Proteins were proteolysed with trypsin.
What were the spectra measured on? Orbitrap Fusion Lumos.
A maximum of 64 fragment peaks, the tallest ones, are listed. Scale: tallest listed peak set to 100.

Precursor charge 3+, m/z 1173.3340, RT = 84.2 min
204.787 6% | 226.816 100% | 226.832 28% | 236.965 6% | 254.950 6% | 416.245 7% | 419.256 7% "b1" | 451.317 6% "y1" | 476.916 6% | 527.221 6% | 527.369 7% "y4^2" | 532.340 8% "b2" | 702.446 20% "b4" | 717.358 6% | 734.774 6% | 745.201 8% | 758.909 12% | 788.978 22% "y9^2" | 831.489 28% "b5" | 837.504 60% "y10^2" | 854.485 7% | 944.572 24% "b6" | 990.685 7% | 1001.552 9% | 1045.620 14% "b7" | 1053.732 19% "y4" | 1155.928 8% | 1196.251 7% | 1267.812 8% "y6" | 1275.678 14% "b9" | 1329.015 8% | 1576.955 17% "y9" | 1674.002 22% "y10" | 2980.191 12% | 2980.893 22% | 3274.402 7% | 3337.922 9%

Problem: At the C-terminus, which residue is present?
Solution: Lysine (K)

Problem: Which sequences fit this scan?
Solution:
  [TMTpro]-NLGIELTDDQLNITPPPDVN[Deamidated]GLK[TMTpro]K[TMTpro] | high

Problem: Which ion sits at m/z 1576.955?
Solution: Assignment for m/z 1576.955: y9, i.e. the last 9 residues (PPDVNGLKK), charge 1+.

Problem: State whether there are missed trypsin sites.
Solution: 1, namely after K23.